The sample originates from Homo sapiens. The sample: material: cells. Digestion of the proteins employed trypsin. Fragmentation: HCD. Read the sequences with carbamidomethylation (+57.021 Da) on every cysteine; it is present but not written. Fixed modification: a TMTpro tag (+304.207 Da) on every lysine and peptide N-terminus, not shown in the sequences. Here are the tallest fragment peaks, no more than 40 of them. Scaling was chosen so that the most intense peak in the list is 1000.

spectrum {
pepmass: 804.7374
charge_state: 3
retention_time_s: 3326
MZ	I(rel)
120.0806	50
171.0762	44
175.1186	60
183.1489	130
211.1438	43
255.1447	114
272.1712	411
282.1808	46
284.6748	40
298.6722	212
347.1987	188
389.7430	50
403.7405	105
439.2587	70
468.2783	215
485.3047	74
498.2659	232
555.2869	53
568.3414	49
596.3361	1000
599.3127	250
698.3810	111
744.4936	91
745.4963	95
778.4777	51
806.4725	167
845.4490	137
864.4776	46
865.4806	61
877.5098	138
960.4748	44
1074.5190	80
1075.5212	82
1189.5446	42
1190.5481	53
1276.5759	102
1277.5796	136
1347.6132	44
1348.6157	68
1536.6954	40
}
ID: YQPLASTASDNDFVTPEPR
Est. probability: 99%
Not ruled out: none
Modified residues: only the fixed ones
Calculated monoisotopic mass: 2411.1930 Da
Precursor mass error: -1.1 ppm
Share of listed intensity explained: 77%
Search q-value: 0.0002
Organism: Homo sapiens
Order not shown by the fragments: P3-L4, S6-T7, P16-E17
Identified fragments: F immonium 120.0806; y1 175.1186; int(PL-CO) 183.1489; int(PL) 211.1438; y2-NH3 255.1447; y2 272.1712; int(PLA) 282.1808; b1 468.2783; y4 498.2659; a2 568.3414; b2 596.3361; y5 599.3127; y6 698.3810; a4 778.4777; b4 806.4725; y7 845.4490; b5 877.5098; y8 960.4748; y9 1074.5190; y9 M+1 1075.5212; y10 1189.5446; y10 M+1 1190.5481; y11 1276.5759; y11 M+1 1277.5796; y12 1347.6132; y12 M+1 1348.6157